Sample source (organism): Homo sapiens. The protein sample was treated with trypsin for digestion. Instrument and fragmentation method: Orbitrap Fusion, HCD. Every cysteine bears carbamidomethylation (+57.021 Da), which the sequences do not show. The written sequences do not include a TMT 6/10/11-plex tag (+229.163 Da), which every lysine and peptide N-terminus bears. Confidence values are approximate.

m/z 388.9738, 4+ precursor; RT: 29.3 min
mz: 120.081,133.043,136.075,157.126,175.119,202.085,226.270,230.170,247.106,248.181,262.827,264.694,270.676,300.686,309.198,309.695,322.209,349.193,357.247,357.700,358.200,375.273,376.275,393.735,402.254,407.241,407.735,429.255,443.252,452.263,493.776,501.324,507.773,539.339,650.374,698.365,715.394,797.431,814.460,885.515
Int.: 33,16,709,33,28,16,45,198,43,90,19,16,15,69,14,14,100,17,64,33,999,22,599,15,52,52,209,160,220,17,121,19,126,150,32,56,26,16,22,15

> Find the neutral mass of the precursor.
That works out to 1551.866 Da: (m/z − 1.00728) × 4.

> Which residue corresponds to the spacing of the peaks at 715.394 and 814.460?
Gap 99.066: valine (V), residue mass 99.068.

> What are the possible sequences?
{"VRDDVAEYK": 0.99}

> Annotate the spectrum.
136.08 immonium Y
230.17 tag ion
300.69 b3++
349.19 b4-H2O++
358.20 b4++
376.28 y1
407.74 b5++
443.25 b6++
507.77 b7++
539.34 y2
650.37 y3-H2O
698.37 b4-NH3
715.39 b4
797.43 b5-NH3
814.46 b5

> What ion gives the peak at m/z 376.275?
The ion at m/z 376.275 is y1, corresponding to the last residue (K), charge 1+.